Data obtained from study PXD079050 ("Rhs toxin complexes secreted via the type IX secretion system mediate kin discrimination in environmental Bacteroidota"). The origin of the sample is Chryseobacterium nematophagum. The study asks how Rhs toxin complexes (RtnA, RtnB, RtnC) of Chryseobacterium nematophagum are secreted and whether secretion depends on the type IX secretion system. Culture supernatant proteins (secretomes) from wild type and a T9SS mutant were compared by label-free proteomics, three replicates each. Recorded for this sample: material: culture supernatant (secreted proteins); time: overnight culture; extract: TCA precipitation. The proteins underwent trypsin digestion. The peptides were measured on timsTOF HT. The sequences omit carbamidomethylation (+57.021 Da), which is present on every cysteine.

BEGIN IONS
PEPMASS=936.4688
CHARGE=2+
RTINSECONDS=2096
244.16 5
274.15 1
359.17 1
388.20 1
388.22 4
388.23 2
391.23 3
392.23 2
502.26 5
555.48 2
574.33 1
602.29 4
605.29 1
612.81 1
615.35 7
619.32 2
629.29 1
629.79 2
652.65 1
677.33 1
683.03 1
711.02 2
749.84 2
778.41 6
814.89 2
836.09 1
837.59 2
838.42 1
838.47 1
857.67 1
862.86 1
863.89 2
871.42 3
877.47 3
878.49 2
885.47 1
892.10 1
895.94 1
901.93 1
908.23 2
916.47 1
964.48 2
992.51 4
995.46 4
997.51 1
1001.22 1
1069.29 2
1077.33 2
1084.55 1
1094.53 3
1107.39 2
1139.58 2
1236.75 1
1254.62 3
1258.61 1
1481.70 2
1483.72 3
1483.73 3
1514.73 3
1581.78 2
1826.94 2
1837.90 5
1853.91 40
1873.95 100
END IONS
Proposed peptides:
- KYVNNNFDVYINGSPK: confident
Modifications: none | Precursor error: +0.9 ppm | Matched intensity: 21% | Backbone bonds with an ion: 10 of 15 | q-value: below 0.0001 | From protein: M penetrans family 1 protein (D1631_02170, A0A3M7TBQ2) | Protein positions: 78-93 | Organism: Chryseobacterium nematophagum
Peak annotations:
244.16	y2
274.15	b2-H2O
388.22	y4
391.23	b3
502.26	y5
602.29	b5-NH3
615.35	y6
619.32	b5
629.29	b10++
677.33	b11-NH3++
778.41	y7
814.89	b14++
877.47	y8
992.51	y9
995.46	b8
1094.53	b9
1139.58	y10
1481.70	y13